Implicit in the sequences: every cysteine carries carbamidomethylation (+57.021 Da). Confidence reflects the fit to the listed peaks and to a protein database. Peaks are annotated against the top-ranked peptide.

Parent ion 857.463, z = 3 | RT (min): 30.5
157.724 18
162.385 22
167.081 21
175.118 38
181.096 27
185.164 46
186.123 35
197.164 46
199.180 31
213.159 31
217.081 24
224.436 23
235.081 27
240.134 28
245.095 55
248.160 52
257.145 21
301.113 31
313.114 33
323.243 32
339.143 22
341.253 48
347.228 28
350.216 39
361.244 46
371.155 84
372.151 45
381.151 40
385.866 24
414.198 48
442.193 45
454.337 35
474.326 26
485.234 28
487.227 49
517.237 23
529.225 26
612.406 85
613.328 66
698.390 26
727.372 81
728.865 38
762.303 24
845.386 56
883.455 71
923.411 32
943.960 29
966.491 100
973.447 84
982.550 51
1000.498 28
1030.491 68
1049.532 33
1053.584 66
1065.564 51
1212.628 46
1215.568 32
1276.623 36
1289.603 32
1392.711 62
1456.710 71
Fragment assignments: 248.160 y2 +TK | 361.244 y3 +L | 474.326 y4 +I | 1053.584 y19 2+ | 213.159 b2 +LV | 350.216 b3 +H | 845.386 b7 | 973.447 b8 +Q | 487.227 b8 2+ | 1215.568 b10 +IE | 185.164 a2 | 301.113 internal-DGQ | 372.151 internal-DGQA | 381.151 internal-NHE | 414.198 internal-IDGQ
Putative peptide: LVHDNHEQIEGKIDGQAIVILTK, 90%
Bonds covered: 9 of 22 | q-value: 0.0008 | Source protein: PhnA protein-like protein (Fjoh_4456, A5FBG1) | Position in protein: 166-188 | Species: Flavobacterium johnsoniae | Observed mass: 2569.367 Da | Order not shown by the fragments: L1-V2, N5-E7, I9-E10, G11-V19, T22-K23

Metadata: Species sampled: Flavobacterium johnsoniae UW101. Sample details: strain: UW101; material: soluble fraction; extract: SDS-PAGE gel bands, trypsin digest. Protease: trypsin. Measured on Orbitrap Fusion Lumos.